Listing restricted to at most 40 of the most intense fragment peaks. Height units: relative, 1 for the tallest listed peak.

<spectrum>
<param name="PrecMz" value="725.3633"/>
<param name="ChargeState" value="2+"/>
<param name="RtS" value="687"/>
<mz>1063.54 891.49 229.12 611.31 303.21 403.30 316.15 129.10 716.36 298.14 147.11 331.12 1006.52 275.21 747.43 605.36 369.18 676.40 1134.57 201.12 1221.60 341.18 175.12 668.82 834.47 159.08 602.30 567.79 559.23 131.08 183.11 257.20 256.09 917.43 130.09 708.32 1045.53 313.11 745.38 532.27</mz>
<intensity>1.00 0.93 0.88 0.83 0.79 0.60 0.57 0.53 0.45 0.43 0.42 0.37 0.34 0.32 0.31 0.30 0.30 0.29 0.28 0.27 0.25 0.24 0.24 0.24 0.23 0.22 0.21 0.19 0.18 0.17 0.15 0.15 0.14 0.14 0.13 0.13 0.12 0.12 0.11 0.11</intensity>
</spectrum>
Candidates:
#1 LDSAGDGSAASDKKK [99%]
Mass error: +0.9 ppm; Intensity explained: 85%
Labelled peaks:
y1-H2O: 129.10
y1-NH3: 130.09
int SA-CO: 131.08
y1: 147.11
int SA: 159.08
a2: 201.12
b2: 229.12
y2-H2O: 257.20
y2: 275.21
b3-H2O: 298.14
b3: 316.15
int DSAG: 331.12
b4-H2O: 369.18
y3: 403.30
y11^2+: 532.27
b6: 559.23
y12^2+: 567.79
y13-H2O^2+: 602.30
y5: 605.36
y13^2+: 611.31
y14^2+: 668.82
y6: 676.40
precursor-H2O^2+: 716.36
y7: 747.43
y8: 834.47
y9: 891.49
y10: 1006.52
y11-H2O: 1045.53
y11: 1063.54
y12: 1134.57
y13: 1221.60

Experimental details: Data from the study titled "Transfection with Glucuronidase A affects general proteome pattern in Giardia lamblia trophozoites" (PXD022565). The sample derives from Giardia duodenalis assemblage B. Peptides were generated by digestion with trypsin. Instrument = Q Exactive HF; fragmentation = HCD.